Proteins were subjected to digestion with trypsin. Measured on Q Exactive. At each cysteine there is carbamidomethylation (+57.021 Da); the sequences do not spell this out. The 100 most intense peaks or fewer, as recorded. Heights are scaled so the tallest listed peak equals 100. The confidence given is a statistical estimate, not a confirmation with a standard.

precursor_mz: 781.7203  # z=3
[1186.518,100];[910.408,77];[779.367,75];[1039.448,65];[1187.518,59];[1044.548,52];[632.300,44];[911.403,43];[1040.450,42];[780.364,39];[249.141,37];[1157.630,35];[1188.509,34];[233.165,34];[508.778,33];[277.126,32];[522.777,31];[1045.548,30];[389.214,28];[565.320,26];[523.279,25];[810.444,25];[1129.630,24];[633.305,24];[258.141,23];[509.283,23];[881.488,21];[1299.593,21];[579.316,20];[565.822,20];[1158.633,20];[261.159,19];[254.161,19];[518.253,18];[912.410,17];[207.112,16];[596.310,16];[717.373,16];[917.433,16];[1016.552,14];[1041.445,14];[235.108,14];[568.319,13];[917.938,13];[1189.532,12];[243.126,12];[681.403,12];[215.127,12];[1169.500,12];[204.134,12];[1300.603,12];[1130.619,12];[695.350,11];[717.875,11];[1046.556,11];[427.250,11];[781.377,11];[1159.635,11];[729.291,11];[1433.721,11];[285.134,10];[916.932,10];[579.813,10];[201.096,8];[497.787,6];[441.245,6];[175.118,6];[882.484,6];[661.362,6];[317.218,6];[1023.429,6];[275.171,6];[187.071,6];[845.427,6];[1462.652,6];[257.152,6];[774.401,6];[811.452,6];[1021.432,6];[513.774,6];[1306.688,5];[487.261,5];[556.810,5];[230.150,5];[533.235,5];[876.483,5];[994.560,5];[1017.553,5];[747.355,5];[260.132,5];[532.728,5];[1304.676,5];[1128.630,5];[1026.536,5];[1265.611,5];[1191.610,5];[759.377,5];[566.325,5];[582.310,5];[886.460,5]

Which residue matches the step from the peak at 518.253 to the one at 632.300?
Gap 114.047: asparagine (N), residue mass 114.043.

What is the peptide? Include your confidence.
RPGKEIEAYIFEMFNENQK
Chance of being right: 99%

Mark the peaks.
207.112 -> internal AY-CO; 233.165 -> internal IF-CO; 235.108 -> internal AY; 254.161 -> b2; 258.141 -> y2-NH3; 261.159 -> internal IF; 275.171 -> y2; 389.214 -> y3; 441.245 -> b8++; 513.774 -> b9-H2O++; 518.253 -> y4; 522.777 -> b9++; 523.279 -> b9++ isotope; 568.319 -> b5; 579.316 -> b10++; 579.813 -> b10++ isotope; 632.300 -> y5; 633.305 -> y5 isotope; 681.403 -> b6; 717.373 -> b12++; 717.875 -> b12++ isotope; 779.367 -> y6; 780.364 -> y6 isotope; 810.444 -> b7; 811.452 -> b7 isotope; 881.488 -> b8; 882.484 -> b8 isotope; 910.408 -> y7; 1016.552 -> a9; 1017.553 -> a9 isotope; 1021.432 -> y8-H2O; 1026.536 -> b9-H2O; 1039.448 -> y8; 1040.450 -> y8 isotope; 1041.445 -> y8 2nd isotope; 1044.548 -> b9; 1045.548 -> b9 isotope; 1046.556 -> b9 2nd isotope; 1129.630 -> a10; 1157.630 -> b10; 1158.633 -> b10 isotope; 1159.635 -> b10 2nd isotope; 1169.500 -> y9-NH3; 1186.518 -> y9; 1187.518 -> y9 isotope; 1299.593 -> y10; 1300.603 -> y10 isotope; 1462.652 -> y11

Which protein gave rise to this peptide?
(wild Malaysian banana) hypothetical protein (GSMUA_305770.1, A0A8D7AQC2, Musa acuminata), residues 320 to 338; the same sequence is also encoded elsewhere (other genes: 1).

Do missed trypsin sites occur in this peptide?
No cut occurred after K4, so the count is 1.